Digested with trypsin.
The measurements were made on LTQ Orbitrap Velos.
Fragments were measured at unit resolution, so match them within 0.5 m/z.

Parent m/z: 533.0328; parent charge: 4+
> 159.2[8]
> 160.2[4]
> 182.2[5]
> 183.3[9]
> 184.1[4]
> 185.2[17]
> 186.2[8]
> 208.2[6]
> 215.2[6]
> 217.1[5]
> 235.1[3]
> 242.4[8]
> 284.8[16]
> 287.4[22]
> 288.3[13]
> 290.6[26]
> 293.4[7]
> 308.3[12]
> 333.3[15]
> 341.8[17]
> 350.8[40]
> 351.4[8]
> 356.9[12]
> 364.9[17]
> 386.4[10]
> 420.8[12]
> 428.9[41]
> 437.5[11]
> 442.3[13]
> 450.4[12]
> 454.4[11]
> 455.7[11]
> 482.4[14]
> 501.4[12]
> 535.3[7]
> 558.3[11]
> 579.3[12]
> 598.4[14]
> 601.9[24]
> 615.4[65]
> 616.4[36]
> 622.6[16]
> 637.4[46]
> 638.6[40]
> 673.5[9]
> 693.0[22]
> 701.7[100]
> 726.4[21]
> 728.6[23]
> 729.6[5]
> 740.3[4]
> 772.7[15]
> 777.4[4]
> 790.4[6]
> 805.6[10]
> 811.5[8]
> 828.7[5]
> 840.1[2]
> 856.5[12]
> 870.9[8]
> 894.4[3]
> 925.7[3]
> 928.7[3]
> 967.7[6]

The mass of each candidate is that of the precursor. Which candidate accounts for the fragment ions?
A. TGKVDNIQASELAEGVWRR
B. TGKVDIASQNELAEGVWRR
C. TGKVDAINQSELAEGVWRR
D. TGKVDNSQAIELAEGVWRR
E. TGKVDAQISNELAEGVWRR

Pick A, TGKVDNIQASELAEGVWRR. Matched b and y ion counts: 17 for A, 14 for B, 13 for C, 12 for D and 13 for E.

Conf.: very strong
Assignments: {"287.4": "b3", "308.3": "b6++", "364.9": "b7++", "386.4": "b4", "428.9": "b8++", "437.5": "y7++", "501.4": "b5", "558.3": "y9++", "598.4": "b6-NH3 or y4-H2O", "601.9": "y10++", "615.4": "b6", "637.4": "y11++", "673.5": "y5", "701.7": "y12++", "728.6": "b7", "729.6": "b7 isotope", "856.5": "b8"}